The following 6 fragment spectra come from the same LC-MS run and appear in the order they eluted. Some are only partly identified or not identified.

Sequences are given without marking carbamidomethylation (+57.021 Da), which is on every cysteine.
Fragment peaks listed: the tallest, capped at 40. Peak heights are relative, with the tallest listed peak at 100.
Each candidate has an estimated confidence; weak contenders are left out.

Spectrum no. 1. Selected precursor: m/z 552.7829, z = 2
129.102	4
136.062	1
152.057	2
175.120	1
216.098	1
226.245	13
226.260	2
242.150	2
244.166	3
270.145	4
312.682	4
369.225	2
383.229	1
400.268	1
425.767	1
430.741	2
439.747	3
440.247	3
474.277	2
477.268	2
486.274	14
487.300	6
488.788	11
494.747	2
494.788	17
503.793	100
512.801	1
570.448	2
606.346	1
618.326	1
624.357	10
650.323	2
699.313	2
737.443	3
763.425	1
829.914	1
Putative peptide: S(ph)SLLHSRPK
Match confidence: toss-up
Not ruled out: S(ph)SILHSRPK [long shot]; SS(ph)ILHSRPK [long shot]
Precursor neutral mass: 1103.551 Da
Interpreted peaks (first sequence):
129.102	4	y1-18
136.062	1	?
152.057	2	?
175.120	1	?
216.098	1	?
226.245	13	?
226.260	2	?
242.150	2	?
244.166	3	y2
270.145	4	b3-98
312.682	4	y5^2
369.225	2	y6^2
383.229	1	b4-98
400.268	1	y3
425.767	1	y7^2
430.741	2	b8-98^2
439.747	3	?
440.247	3	?
474.277	2	?
477.268	2	?
486.274	14	?
487.300	6	y4
488.788	11	?
494.747	2	?
494.788	17	?
503.793	100	precursor-98^2
512.801	1	?
570.448	2	?
606.346	1	y5-18
618.326	1	?
624.357	10	y5
650.323	2	?
699.313	2	?
737.443	3	y6
763.425	1	b7-98
829.914	1	?

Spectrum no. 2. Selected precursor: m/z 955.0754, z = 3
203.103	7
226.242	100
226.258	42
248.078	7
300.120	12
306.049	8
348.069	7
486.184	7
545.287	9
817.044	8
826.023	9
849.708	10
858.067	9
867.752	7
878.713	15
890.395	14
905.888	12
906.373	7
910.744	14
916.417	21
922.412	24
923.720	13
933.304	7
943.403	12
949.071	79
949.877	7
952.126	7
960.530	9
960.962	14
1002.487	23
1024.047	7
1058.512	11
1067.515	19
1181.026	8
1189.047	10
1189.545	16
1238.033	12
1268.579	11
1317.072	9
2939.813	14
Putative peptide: ETSADEET(ph)SQEEKTEETQNSNLKR
Match confidence: likely
Not ruled out: ETSADEETS(ph)QEEKTEETQNSNLKR [long shot]; ETSADEETSQEEKT(ph)EETQNSNLKR [long shot]
From protein: RRM domain-containing protein (AXX17_At2g31980, A0A178W0G5)
Precursor neutral mass: 2862.204 Da
Interpreted peaks (first sequence):
203.103	7	a2
226.242	100	?
226.258	42	?
248.078	7	?
300.120	12	b3-18
306.049	8	?
348.069	7	?
486.184	7	b5-18
545.287	9	y9^2
817.044	8	?
826.023	9	?
849.708	10	?
858.067	9	?
867.752	7	?
878.713	15	?
890.395	14	?
905.888	12	?
906.373	7	?
910.744	14	?
916.417	21	?
922.412	24	precursor-98^3
923.720	13	?
933.304	7	?
943.403	12	?
949.071	79	precursor-18^3
949.877	7	?
952.126	7	?
960.530	9	y8
960.962	14	y16^2
1002.487	23	y17-98^2
1024.047	7	?
1058.512	11	?
1067.515	19	?
1181.026	8	?
1189.047	10	y20-98^2
1189.545	16	y20-98^2 M+1
1238.033	12	y20^2
1268.579	11	?
1317.072	9	y22^2
2939.813	14	?

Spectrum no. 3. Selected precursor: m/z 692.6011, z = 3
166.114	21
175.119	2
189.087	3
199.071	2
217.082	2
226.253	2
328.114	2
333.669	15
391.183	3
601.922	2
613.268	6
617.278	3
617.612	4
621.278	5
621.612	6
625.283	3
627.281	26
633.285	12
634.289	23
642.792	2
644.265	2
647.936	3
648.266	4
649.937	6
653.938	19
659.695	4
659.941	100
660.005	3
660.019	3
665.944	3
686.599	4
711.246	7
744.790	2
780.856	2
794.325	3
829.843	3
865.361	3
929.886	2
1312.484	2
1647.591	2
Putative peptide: S(ph)SSGSRS(ph)PPYEDGYDRR
Match confidence: long shot
Not ruled out: SS(ph)SGSRS(ph)PPYEDGYDRR [long shot]; SSSGS(ph)RS(ph)PPYEDGYDRR [long shot]; SSS(ph)GSRS(ph)PPYEDGYDRR [long shot]
Precursor neutral mass: 2074.781 Da
Interpreted peaks (first sequence):
166.114	21	y2^2
175.119	2	y1
189.087	3	?
199.071	2	?
217.082	2	?
226.253	2	?
328.114	2	?
333.669	15	y5^2
391.183	3	y6^2
601.922	2	?
613.268	6	?
617.278	3	?
617.612	4	?
621.278	5	?
621.612	6	?
625.283	3	y10-18^2
627.281	26	?
633.285	12	?
634.289	23	y10^2
642.792	2	?
644.265	2	?
647.936	3	?
648.266	4	?
649.937	6	?
653.938	19	?
659.695	4	?
659.941	100	precursor-98^3
660.005	3	?
660.019	3	?
665.944	3	?
686.599	4	precursor-18^3
711.246	7	b7-98
744.790	2	?
780.856	2	?
794.325	3	?
829.843	3	?
865.361	3	?
929.886	2	?
1312.484	2	b12-98
1647.591	2	b15-98

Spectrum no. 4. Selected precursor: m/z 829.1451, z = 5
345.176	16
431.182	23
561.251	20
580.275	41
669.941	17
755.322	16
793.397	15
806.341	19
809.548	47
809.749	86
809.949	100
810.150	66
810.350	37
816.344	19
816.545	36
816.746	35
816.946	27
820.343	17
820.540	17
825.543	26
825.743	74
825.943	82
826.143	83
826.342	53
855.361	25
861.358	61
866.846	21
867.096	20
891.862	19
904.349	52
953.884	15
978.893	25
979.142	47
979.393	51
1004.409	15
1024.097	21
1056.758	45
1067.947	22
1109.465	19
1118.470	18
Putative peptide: TKDTDGNEIGEETKDEQEDTVAEHS(ph)DHEENVTAM(ox)GGK
Match confidence: very likely
Not ruled out: -
Share of listed intensity explained: 79%
Cleavages seen: 8 of 36
Precursor neutral mass: 4140.689 Da
Interpreted peaks:
345.176	16	b3
431.182	23	b8^2
561.251	20	b5
580.275	41	y6
669.941	17	y18^3
755.322	16	y14-98^2
793.397	15	?
806.341	19	?
809.548	47	precursor-98^5
809.749	86	precursor-98^5 M+1
809.949	100	precursor-98^5 M+2
810.150	66	precursor-98^5 M+3
810.350	37	?
816.344	19	precursor-64^5
816.545	36	precursor-64^5 M+1
816.746	35	precursor-64^5 M+2
816.946	27	precursor-64^5 M+3
820.343	17	?
820.540	17	?
825.543	26	precursor-18^5
825.743	74	precursor-17^5
825.943	82	precursor-17^5 M+1
826.143	83	precursor-17^5 M+2
826.342	53	precursor-17^5 M+3
855.361	25	y16-98^2
861.358	61	b8
866.846	21	?
867.096	20	?
891.862	19	?
904.349	52	y16^2
953.884	15	y17^2
978.893	25	?
979.142	47	?
979.393	51	?
1004.409	15	y18^2
1024.097	21	?
1056.758	45	y28^3
1067.947	22	b19^2
1109.465	19	b20-18^2
1118.470	18	b20^2

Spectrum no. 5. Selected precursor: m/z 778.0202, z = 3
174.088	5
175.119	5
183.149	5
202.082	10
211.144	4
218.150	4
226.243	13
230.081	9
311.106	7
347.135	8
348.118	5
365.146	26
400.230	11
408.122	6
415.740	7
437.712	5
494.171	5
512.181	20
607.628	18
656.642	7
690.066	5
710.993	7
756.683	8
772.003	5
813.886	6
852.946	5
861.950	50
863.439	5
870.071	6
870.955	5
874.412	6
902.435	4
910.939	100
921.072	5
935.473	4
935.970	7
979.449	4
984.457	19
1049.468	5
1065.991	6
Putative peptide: NSYM(ox)PPSLVYEQRPSS(ph)PQR
Match confidence: toss-up
Not ruled out: NSYM(ox)PPSLVYEQRPS(ph)SPQR [long shot]; NSYM(ox)PPS(ph)LVYEQRPSSPQR [long shot]
Precursor neutral mass: 2331.039 Da
Interpreted peaks (first sequence):
174.088	5	a2
175.119	5	y1
183.149	5	?
202.082	10	b2
211.144	4	?
218.150	4	?
226.243	13	?
230.081	9	?
311.106	7	internal YM(ox)
347.135	8	b3-18
348.118	5	b3-17
365.146	26	b3
400.230	11	y3
408.122	6	?
415.740	7	?
437.712	5	?
494.171	5	b4-18
512.181	20	b4
607.628	18	?
656.642	7	y16^3
690.066	5	?
710.993	7	y17^3
756.683	8	precursor-64^3
772.003	5	?
813.886	6	y13^2
852.946	5	?
861.950	50	y15-98^2
863.439	5	?
870.071	6	?
870.955	5	?
874.412	6	b15-18^2
902.435	4	?
910.939	100	y15^2
921.072	5	?
935.473	4	y16-98^2
935.970	7	y16-98^2 M+1
979.449	4	?
984.457	19	y16^2
1049.468	5	?
1065.991	6	y17^2

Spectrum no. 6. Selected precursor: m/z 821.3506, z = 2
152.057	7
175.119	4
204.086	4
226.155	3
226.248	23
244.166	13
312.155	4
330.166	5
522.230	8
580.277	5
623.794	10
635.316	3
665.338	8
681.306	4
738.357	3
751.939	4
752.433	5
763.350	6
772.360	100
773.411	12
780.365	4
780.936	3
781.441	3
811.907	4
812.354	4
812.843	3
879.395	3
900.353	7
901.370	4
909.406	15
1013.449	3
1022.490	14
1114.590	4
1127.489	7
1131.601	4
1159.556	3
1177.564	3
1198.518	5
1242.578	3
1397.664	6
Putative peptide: S(ph)LDSHIEDQFASGR
Match confidence: near certain
Not ruled out: -
Share of listed intensity explained: 55%
Cleavages seen: 8 of 13
Precursor neutral mass: 1640.687 Da
Interpreted peaks:
152.057	7	?
175.119	4	y1
204.086	4	?
226.155	3	?
226.248	23	?
244.166	13	?
312.155	4	?
330.166	5	?
522.230	8	b5-98
580.277	5	y10^2
623.794	10	y11^2
635.316	3	b6-98
665.338	8	y6
681.306	4	y12^2
738.357	3	?
751.939	4	?
752.433	5	?
763.350	6	?
772.360	100	precursor-98^2
773.411	12	?
780.365	4	y7
780.936	3	?
781.441	3	?
811.907	4	?
812.354	4	?
812.843	3	precursor-17^2
879.395	3	?
900.353	7	?
901.370	4	?
909.406	15	y8
1013.449	3	?
1022.490	14	y9
1114.590	4	?
1127.489	7	?
1131.601	4	?
1159.556	3	y10
1177.564	3	?
1198.518	5	?
1242.578	3	?
1397.664	6	?

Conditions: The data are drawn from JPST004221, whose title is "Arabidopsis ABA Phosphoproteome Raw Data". The sample is from Arabidopsis thaliana. Phosphopeptides enriched by HAMMOC (hydroxy acid-modified metal oxide chromatography); label-free quantification by data-dependent acquisition on a Q Exactive. Experimental condition: strain: Col-0; genotype: wild type; material: shoot; treatment: abscisic acid (ABA); dose: 50 µM; time: 90 min; extract: phosphopeptide enrichment (HAMMOC). Enzyme used for proteolysis: trypsin. The fragmentation method was HCD, and the measurements were made on Q Exactive.